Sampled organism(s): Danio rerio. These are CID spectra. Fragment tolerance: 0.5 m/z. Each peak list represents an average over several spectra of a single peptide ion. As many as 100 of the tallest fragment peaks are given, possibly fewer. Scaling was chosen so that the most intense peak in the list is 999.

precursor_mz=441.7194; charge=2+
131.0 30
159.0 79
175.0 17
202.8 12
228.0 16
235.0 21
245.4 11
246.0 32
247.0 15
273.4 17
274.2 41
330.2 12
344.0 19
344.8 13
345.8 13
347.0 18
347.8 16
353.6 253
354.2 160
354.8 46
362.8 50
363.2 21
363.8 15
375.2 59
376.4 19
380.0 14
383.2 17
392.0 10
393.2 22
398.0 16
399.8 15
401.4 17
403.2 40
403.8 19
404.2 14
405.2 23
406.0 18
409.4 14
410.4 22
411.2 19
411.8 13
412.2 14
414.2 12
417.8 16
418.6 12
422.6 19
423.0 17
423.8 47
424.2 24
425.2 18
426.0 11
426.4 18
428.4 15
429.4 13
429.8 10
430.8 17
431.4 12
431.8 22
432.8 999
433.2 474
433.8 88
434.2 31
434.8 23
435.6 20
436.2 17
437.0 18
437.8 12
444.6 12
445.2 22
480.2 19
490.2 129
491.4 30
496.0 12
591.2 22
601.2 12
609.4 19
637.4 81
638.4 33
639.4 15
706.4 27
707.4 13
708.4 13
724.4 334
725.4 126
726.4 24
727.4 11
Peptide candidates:
#1 SASFSEVR - 0.99
PTMs: none; Theoretical neutral mass: 881.4243 Da; Share of listed intensity explained: 57%; Backbone bonds with an ion: 5 of 7
Interpreted peaks: 432.8 = prec-H2O²⁺; 724.4 = y6; 353.6 = y6-H2O²⁺; 490.2 = y4; 725.4 = y6 iso1; 637.4 = y5; 159.0 = b2; 375.2 = b4-H2O; 362.8 = y6²⁺; 274.2 = y2; 403.2 = y3; 638.4 = y5 iso1; 246.0 = b3; 491.4 = y4 iso1; 131.0 = a2; 706.4 = y6-H2O; 591.2 = b6-H2O; 393.2 = b4; 376.4 = b4-H2O iso1; 707.4 = y6-H2O iso1